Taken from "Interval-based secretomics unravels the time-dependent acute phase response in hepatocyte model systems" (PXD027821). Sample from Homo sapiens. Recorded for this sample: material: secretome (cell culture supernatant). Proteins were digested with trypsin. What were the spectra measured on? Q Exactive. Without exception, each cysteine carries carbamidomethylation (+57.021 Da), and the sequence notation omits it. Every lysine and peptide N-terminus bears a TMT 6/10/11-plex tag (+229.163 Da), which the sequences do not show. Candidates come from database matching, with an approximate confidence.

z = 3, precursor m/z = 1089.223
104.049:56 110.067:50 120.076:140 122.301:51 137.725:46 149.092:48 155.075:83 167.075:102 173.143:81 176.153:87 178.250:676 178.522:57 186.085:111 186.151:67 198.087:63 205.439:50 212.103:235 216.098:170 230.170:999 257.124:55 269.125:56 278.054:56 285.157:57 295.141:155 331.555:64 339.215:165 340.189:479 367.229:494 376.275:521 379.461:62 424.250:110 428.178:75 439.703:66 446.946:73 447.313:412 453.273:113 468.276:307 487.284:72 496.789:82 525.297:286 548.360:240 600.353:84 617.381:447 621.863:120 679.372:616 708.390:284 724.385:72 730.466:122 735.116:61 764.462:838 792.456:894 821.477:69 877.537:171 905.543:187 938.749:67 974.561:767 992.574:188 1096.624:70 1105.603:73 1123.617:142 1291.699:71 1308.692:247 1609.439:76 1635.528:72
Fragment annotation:
ion	m/z
intact tag	230.17
b6	792.46
a6	764.46
b8-H2O	974.56
b5	679.37
y1	376.28
b1	367.23
b5++	340.19
y2	447.31
b2	468.28
b3	525.30
y4	708.39
y3	548.36
internal-PN	212.10
b8	992.57
b7	905.54
internal-NT	216.10
internal-FF	295.14
b7++	453.27
b8++	496.79
y5	821.48
internal-NT-H2O	198.09
internal-GPN	269.13
internal-ANA	257.12
Proposed sequence: HTGPGILSM[+15.9949]ANAGPNTNGSQFFICTAK
How sure: 0.60
Other candidates: HTGPGILSMANAGP[+15.9949]NTNGSQFFICTAK (prob. 0.25)
Source protein: Peptidyl-prolyl cis-trans isomerase A (PPIA, P62937)
Measured neutral mass: 3264.647 Da